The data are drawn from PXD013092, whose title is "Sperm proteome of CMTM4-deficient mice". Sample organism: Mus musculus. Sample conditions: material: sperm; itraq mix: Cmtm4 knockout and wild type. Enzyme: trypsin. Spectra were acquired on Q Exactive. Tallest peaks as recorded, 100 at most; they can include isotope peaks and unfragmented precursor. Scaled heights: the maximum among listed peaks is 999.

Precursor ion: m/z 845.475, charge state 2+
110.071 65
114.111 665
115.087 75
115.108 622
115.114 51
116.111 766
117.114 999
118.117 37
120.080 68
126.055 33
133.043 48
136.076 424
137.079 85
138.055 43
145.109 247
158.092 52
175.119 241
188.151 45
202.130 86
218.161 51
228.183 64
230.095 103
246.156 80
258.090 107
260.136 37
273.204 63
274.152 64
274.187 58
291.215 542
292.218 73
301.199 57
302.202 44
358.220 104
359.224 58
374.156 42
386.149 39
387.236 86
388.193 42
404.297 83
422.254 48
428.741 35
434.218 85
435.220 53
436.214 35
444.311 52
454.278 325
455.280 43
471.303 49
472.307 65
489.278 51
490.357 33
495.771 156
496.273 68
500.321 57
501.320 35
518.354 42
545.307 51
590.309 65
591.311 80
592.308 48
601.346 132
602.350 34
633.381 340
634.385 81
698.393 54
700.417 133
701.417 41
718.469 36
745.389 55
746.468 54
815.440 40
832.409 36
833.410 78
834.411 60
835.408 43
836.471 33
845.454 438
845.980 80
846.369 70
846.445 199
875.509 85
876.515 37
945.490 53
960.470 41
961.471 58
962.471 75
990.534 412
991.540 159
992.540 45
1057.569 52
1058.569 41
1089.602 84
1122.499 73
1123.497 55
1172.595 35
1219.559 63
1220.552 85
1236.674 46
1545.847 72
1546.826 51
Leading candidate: [iTRAQ4plex]-TK[iTRAQ4plex]DIEDVFYK[iTRAQ4plex] (very strong, 99%)
Modified residues: an iTRAQ 4-plex tag on the N-terminus, an iTRAQ 4-plex tag on K2 and an iTRAQ 4-plex tag on K10
Calculated monoisotopic mass: 1688.9351 Da
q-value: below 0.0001
Taxon: Mus musculus
Order not fixed by the main ion series: none
Explained peaks: reporter at 114.111, reporter at 115.108, reporter at 115.114, reporter at 116.111, reporter at 117.114, reporter 13C at 118.117, Imm-F at 120.080, Imm-Y at 136.076, Imm-Y 13C at 137.079, tag ion at 145.109, a1 at 218.161, b1 at 246.156, y1-H2O at 273.204, y1-NH3 at 274.187, y1 at 291.215, y1 13C at 292.218, y2 at 454.278, y2 13C at 455.280, a2 at 490.357, b6++ at 495.771, b6++ 13C at 496.273, b2 at 518.354, b7++ at 545.307, y3 at 601.346, y3 13C at 602.350, b3 at 633.381, b3 13C at 634.385, y4 at 700.417, y4 13C at 701.417, a4 at 718.469, b4 at 746.468, y5 at 815.440, p-H2O++ at 836.471, b5 at 875.509, b5 13C at 876.515, b6 at 990.534, b6 13C at 991.540, b6 13C2 at 992.540, y7 at 1057.569, y7 13C at 1058.569, b7 at 1089.602, y8 at 1172.595, b8 at 1236.674